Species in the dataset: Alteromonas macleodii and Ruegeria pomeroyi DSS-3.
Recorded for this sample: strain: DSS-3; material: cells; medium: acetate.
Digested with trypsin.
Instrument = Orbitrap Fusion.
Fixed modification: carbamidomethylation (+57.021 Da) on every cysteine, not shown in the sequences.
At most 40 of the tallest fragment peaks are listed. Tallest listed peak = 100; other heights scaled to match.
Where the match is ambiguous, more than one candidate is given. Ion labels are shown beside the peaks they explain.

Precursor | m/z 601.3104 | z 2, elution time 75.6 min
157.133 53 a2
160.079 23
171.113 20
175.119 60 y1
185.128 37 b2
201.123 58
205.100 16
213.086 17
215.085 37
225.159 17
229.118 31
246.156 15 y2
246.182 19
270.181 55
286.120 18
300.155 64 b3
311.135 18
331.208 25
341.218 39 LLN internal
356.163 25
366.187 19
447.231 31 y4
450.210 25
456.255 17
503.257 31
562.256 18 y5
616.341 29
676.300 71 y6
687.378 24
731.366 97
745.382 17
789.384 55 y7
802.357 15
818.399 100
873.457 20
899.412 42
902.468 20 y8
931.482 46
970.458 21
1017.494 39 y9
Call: ALDLLNDSNAR
Match confidence: 0.99
Modifications: none | Elemental formula: C49H84N16O19 | Intensity explained: 36% | From protein: histidine kinase (SPO1505, Q5LTA9) | Position in protein: 64-74 | Order not fixed by the main ion series: A1-L2, S8-N9
Probable co-eluting peptide: LGVISPSGLSDR (2+, m/z 600.83): 171.113 b2; 270.181 b3; 731.366 y7; 818.399 y8; 931.482 y9